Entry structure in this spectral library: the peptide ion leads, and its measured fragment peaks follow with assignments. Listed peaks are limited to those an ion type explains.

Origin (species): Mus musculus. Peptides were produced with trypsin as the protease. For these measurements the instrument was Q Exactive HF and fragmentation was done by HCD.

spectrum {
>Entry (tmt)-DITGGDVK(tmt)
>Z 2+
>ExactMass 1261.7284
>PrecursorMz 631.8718
230.170/999 intact tag, 331.125/35 int TGGD, 345.197/720 b1, 376.275/384 y1, 430.286/159 a2, 458.281/221 b2, 475.344/575 y2, 531.333/26 a3
559.329/137 b3, 573.344/22 y3-NH3, 590.371/47 y3, 616.350/57 b4, 622.866/34 precursor-H2O(2+), 647.393/67 y4, 673.371/57 b5, 704.414/165 y5
788.399/614 b6, 805.462/216 y6, 859.471/34 a7, 887.466/100 b7, 918.545/155 y7
}
Reliability: 0.99

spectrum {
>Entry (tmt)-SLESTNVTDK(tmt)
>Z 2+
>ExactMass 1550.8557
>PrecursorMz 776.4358
201.123/20 int VT, 230.170/999 intact tag, 289.207/123 a1, 317.202/333 b1, 359.249/16 y1-NH3, 376.276/705 y1, 402.291/106 a2, 412.275/26 b2-H2O
430.286/173 b2, 491.302/140 y2, 531.334/116 a3, 559.329/338 b3, 592.350/236 y3, 618.365/64 a4, 628.350/21 b4-H2O, 646.361/165 b4
691.419/95 y4, 719.414/51 a5, 729.397/55 b5-H2O, 747.408/97 b5, 767.430/64 precursor-H2O(2+), 788.437/35 y5-NH3, 805.462/102 y5, 833.457/68 a6
843.442/56 b6-H2O, 861.451/298 b6, 906.509/71 y6, 932.526/71 a7, 960.519/149 b7, 993.540/130 y7, 1061.567/49 b8, 1122.585/65 y8
1158.579/26 b9-H2O, 1176.595/184 b9, 1235.666/41 y9
}
Reliability: 0.99

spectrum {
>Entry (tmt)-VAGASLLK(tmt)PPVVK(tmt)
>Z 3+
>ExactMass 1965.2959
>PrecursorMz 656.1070
230.170/999 intact tag, 294.181/48 int PPV, 301.243/175 a1, 329.238/216 b1, 336.236/28 y4(2+), 372.281/28 a2, 376.275/265 y1, 384.763/50 y5(2+)
393.249/63 int PPVV, 400.275/114 b2, 457.297/67 b3, 471.349/23 int LK(tmt), 475.344/244 y2, 500.339/30 a4, 528.334/114 b4, 563.391/37 y6(2+)
574.412/77 y3, 587.371/24 a5, 597.355/28 b5-H2O, 599.899/359 b8(2+), 615.366/220 b5, 671.465/308 y4, 700.455/51 a6, 710.440/65 b6-H2O
728.450/208 b6, 746.487/32 b11(2+), 768.517/946 y5, 813.540/23 a7, 819.539/41 y12(2+), 841.533/192 b7, 1125.775/30 y6, 1198.792/45 b8
}
Reliability: 0.99

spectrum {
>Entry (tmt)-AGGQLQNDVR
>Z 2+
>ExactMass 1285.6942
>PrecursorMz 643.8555
101.071/36 imm Q, 112.087/22 imm R-NH3, 158.092/69 y1-NH3, 175.119/316 y1, 186.087/16 int GQ, 230.077/26 int ND, 230.170/269 intact tag, 242.150/22 int QL
243.109/47 int QN, 257.161/79 y2-NH3, 273.212/82 a1, 274.187/999 y2, 301.207/83 b1, 329.146/14 int NDV, 356.193/23 int LQN, 358.136/27 int QND
358.229/42 b2, 372.188/22 y3-NH3, 387.255/14 a3, 389.214/20 y3, 415.250/75 b3, 471.220/15 int LQND, 486.230/18 y4-NH3, 503.257/15 y4
515.314/92 a4, 543.309/361 b4, 628.398/72 a5, 631.316/20 y5, 639.366/15 b5-NH3, 656.393/135 b5, 744.401/28 y6, 756.456/28 a6
784.451/79 b6, 898.495/39 b7, 929.478/15 y8, 986.502/71 y9, 996.494/46 b8-NH3, 1013.521/251 b8
}
Reliability: 0.99

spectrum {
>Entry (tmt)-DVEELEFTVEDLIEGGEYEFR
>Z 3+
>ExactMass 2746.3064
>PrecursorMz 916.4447
102.055/171 imm E, 120.081/676 imm F, 136.076/98 imm Y, 158.092/90 y1-NH3, 173.129/140 int TV-CO, 175.119/208 y1, 187.071/47 int EG, 201.123/161 int TV
229.118/79 int VE, 230.170/74 intact tag, 231.113/207 int FT-H2O, 243.134/95 int EL, 244.093/62 int EGG, 245.077/92 int ED, 249.123/87 int FT, 293.113/78 int EY
305.161/98 y2-NH3, 322.187/304 y2, 344.145/88 int VED, 345.197/101 b1, 358.160/38 int VEE, 373.134/40 int EGGE, 444.265/82 b2, 445.192/41 int TVED
451.229/45 y3, 573.308/219 b3, 614.294/134 y4, 674.356/74 a4, 702.351/741 b4, 787.440/59 a5, 800.357/122 y6, 815.434/613 b5
857.378/479 y7, 926.464/43 b6-H2O, 944.477/999 b6, 968.410/63 y8-H2O, 986.421/335 y8, 1091.545/205 b7, 1099.505/208 y9, 1174.583/249 b8-H2O
1192.592/77 b8, 1212.590/75 y10, 1327.615/81 y11, 1456.657/50 y12, 1535.733/41 b11, 1536.735/43 b11 13C
}
Reliability: 0.99